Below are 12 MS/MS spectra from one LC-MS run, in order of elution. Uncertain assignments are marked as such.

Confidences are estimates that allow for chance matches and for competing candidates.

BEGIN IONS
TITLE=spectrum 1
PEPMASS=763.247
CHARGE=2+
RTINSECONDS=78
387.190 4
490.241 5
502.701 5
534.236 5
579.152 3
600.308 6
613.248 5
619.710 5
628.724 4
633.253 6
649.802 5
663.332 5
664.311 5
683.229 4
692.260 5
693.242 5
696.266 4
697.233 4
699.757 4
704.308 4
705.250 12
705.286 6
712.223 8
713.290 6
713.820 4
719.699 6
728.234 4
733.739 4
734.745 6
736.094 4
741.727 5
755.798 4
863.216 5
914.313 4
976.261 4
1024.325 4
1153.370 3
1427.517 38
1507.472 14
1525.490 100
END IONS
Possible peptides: unidentified

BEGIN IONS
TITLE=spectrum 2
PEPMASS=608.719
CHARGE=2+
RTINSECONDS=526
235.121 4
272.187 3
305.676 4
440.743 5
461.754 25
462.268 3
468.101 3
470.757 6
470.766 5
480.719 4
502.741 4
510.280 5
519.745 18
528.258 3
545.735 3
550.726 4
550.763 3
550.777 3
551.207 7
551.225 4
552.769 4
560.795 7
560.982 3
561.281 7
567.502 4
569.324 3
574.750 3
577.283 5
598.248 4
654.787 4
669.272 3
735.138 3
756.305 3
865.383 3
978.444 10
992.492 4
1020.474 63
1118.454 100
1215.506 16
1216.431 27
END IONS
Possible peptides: none found

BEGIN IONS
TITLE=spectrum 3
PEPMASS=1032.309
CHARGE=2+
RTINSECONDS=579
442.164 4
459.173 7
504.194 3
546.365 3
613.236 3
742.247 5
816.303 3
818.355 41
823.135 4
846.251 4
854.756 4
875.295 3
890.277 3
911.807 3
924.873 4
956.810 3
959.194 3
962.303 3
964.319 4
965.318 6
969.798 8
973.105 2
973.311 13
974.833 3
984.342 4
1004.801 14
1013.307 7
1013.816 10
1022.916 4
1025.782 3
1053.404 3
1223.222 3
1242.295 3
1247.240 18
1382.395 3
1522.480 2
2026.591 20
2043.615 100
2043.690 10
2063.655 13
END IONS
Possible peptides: no confident match

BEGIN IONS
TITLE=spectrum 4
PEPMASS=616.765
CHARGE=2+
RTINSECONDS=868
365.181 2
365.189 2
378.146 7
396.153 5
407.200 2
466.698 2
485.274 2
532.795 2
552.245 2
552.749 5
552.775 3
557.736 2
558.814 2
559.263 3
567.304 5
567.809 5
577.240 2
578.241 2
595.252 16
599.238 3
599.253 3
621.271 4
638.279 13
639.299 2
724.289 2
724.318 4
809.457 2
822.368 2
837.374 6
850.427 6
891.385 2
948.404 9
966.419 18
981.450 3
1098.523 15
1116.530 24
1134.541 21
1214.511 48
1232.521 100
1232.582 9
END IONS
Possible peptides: no peptide assigned

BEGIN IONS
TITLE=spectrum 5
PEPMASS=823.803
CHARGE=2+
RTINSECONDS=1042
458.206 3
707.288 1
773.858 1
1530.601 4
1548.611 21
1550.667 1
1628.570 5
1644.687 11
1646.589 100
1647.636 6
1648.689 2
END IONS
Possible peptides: no confident match

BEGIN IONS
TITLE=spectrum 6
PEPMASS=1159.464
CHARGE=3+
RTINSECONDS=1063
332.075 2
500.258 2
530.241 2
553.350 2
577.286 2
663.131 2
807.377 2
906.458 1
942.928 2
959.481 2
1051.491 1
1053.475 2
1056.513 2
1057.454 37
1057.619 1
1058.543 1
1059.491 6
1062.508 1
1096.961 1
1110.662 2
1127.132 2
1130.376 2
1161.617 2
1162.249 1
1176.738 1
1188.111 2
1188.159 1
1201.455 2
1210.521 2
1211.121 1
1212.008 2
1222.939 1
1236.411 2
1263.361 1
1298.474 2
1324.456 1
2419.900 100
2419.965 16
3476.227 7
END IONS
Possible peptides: none found

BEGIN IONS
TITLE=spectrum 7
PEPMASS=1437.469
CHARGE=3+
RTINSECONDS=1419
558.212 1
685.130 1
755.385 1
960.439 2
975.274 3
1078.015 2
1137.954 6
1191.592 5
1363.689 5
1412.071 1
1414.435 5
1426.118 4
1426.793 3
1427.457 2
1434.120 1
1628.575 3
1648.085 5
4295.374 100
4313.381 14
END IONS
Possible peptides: no peptide assigned

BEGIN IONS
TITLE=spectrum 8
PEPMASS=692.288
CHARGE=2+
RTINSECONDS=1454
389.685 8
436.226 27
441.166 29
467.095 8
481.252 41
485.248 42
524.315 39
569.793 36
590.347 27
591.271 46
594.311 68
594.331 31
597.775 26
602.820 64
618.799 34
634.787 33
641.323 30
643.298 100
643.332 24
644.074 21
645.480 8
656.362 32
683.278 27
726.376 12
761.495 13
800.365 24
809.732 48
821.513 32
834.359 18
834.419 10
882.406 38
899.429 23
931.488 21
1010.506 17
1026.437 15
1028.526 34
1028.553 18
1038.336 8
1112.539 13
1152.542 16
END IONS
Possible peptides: none found

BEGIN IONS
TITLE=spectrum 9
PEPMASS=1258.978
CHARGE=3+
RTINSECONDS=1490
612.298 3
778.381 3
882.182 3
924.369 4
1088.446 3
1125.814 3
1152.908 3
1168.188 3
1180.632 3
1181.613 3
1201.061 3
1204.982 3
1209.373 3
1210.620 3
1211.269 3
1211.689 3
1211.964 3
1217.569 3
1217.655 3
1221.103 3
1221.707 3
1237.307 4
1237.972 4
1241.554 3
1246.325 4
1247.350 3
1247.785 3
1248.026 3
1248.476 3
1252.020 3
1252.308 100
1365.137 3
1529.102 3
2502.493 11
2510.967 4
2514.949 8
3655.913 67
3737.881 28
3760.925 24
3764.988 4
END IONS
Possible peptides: unknown

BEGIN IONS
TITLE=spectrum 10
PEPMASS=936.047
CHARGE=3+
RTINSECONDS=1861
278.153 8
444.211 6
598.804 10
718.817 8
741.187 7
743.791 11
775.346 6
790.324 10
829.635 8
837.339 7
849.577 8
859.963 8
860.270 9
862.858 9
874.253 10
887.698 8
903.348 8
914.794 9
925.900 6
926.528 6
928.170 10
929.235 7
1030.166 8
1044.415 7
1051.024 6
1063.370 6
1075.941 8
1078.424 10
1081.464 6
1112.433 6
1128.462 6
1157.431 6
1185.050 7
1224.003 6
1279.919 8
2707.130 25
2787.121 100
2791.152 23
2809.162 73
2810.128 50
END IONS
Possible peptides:
1. TEEKYGGDSDHPSDGETS(+79.97)VQPMMTK [25%]
2. TEEKYGGDSDHPSDGETSVQPMMT(+79.97)K [10%]
Peaks accounted for under the best match: 1078.424 y20^2+, 862.858 y15^2+, 903.348 b17^2+, 1224.003 y22^2+

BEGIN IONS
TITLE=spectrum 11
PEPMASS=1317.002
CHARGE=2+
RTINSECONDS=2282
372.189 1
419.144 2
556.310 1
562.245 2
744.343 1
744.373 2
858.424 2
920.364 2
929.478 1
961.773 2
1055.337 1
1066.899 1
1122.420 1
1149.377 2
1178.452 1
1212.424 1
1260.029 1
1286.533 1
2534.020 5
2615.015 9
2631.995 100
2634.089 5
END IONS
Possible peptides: no confident match

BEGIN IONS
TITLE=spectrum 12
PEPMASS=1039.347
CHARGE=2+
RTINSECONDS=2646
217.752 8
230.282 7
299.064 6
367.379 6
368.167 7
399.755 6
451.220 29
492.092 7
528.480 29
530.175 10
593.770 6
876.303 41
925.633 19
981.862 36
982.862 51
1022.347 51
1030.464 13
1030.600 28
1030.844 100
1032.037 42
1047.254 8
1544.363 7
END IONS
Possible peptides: none found

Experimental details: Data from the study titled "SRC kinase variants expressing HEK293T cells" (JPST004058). This sample is of Homo sapiens origin. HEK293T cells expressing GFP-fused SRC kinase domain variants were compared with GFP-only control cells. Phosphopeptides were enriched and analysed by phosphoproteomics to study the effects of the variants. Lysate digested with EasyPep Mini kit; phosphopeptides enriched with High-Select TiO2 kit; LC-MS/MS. The sample: strain: HEK293T; material: cell lysate; extract: TiO2 phosphopeptide enrichment; genotype: GFP only (control). Digestion was done with trypsin.